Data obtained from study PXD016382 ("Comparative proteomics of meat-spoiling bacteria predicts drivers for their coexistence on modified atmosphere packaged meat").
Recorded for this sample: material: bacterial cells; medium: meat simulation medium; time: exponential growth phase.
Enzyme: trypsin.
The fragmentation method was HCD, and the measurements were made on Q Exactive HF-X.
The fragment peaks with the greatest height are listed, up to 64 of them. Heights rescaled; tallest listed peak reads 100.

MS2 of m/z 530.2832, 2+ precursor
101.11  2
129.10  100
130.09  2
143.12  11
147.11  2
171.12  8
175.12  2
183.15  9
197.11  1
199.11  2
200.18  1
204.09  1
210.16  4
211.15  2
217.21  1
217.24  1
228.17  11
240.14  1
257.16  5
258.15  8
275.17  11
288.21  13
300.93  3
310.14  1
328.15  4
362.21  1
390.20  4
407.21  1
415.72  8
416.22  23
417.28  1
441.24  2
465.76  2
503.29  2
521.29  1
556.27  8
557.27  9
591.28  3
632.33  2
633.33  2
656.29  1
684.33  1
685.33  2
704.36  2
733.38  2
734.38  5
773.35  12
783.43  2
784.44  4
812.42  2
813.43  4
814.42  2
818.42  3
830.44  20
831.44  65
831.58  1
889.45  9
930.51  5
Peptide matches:
1. AVANLNDSQK [0.90]
PTMs: none; Chemical formula: C43H74N14O17; Error: +15.3 ppm; Backbone bonds with an ion: 7 of 9; Precursor neutral mass: 1058.552 Da
Fragment assignments: [(129.10, "y1-H2O"), (143.12, "a2"), (275.17, "y2"), (889.45, "y8"), (171.12, "b2"), (258.15, "y2-NH3"), (257.16, "y2-H2O"), (818.42, "y7"), (591.28, "y5"), (147.11, "y1"), (101.11, "Imm-K"), (704.36, "y6"), (130.09, "y1-NH3"), (362.21, "y3")]
Further peaks fit a co-eluting peptide: KVPTEIDQK/2 at m/z 529.31, with b2 228.17, y3 390.20, y4 503.29, y5 632.33, y6 733.38, y7 830.44